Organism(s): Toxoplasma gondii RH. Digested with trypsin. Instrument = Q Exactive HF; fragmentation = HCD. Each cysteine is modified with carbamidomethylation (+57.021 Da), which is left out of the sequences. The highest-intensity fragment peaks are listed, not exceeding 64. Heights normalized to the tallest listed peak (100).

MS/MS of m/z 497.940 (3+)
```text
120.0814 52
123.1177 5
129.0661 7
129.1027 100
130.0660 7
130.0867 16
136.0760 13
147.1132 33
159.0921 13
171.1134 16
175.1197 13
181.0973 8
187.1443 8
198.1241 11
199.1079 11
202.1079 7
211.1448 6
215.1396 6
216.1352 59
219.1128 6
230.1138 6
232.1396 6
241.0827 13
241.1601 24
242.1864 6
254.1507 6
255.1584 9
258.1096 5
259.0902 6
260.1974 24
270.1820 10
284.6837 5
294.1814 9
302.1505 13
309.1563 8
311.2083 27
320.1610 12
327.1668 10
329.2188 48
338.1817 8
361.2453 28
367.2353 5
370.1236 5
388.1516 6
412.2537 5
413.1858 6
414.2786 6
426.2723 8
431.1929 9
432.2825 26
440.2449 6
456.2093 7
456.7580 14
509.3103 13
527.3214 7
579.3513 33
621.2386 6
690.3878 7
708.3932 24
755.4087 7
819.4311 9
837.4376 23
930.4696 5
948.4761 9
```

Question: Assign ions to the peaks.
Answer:
147.1132 y_1
260.1974 y_2
361.2453 y_3
432.2825 y_4
579.3513 y_5
708.3932 y_6
837.4376 y_7
216.1352 b_2
329.2188 b_3
426.2723 b_4
527.3214 b_5
129.1027 y_1-H2O
130.0867 y_1-NH3
242.1864 y_2-H2O
690.3878 y_6-H2O
819.4311 y_7-H2O
948.4761 y_8-NH3
198.1241 b_2-H2O
199.1079 b_2-NH3
311.2083 b_3-H2O
509.3103 b_5-H2O
255.1584 b_5-H2O++
187.1443 TL-CO internal
211.1448 IP internal
215.1396 TL internal
219.1128 FA internal
230.1138 TQ internal
258.1096 QE internal
302.1505 FAT-H2O internal
309.1563 PTQ-H2O internal
320.1610 FAT internal
327.1668 PTQ internal
456.2093 PTQE internal
120.0814 imm F

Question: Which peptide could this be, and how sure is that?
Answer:
#1 SKIPTQEEFATLK (confidence 0.99)

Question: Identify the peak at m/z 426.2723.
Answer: That peak, m/z 426.2723, is b_4: the first 4 residues (SKIP), charge 1+.

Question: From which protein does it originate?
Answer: M16 family peptidase, putative (BN1205_017120, A0A0F7UYU2), residues 1496 to 1508; number of other genes with the same peptide: 1.

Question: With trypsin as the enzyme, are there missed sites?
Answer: Yes; the enzyme missed 1, after K2.

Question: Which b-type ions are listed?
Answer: b2, b3, b4 and b5.